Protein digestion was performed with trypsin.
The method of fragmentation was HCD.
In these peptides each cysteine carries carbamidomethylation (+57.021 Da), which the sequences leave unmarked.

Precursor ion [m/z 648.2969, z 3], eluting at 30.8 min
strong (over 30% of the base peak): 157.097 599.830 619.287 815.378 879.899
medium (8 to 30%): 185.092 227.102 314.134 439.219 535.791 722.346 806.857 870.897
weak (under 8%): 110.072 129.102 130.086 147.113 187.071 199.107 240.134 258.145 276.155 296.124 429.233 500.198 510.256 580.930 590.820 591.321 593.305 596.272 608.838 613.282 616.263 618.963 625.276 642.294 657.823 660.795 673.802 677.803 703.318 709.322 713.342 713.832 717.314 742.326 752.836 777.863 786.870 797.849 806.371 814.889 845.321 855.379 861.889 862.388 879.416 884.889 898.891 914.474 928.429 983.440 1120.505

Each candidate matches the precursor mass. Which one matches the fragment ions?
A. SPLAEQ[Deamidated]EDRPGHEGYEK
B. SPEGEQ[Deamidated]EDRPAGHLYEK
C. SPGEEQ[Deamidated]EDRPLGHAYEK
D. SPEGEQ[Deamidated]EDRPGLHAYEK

D: SPEGEQ[Deamidated]EDRPGLHAYEK. Per candidate, the matched b and y ions number 9 for A, 17 for B, 17 for C and 19 for D.

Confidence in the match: 0.99
Peak annotations: 815.378 is y14²⁺, 619.287 is y16³⁺, 879.899 is y15²⁺, 157.097 is a2, 185.092 is b2, 722.346 is y12²⁺, 870.897 is y15-H2O²⁺, 314.134 is b3, 227.102 is int PE, 806.857 is y14-NH3²⁺, 439.219 is y3, 535.791 is y9²⁺, 510.256 is y4, 786.870 is y13²⁺, 642.294 is prec-H2O³⁺, 806.371 is y14-H2O²⁺, 199.107 is int PE-CO, 593.305 is y10²⁺, 914.474 is y8, 129.102 is y1-H2O, 147.113 is y1, 657.823 is y11²⁺, 296.124 is b3-H2O, 276.155 is y2, 258.145 is y2-H2O, 928.429 is y16²⁺, 130.086 is y1-NH3, 110.072 is Imm-H, 752.836 is b14²⁺, 713.342 is y12-H2O²⁺, 898.891 is b16²⁺, 717.314 is b13²⁺, 713.832 is y12-NH3²⁺, 777.863 is y13-H2O²⁺, 187.071 is int EG, 500.198 is b5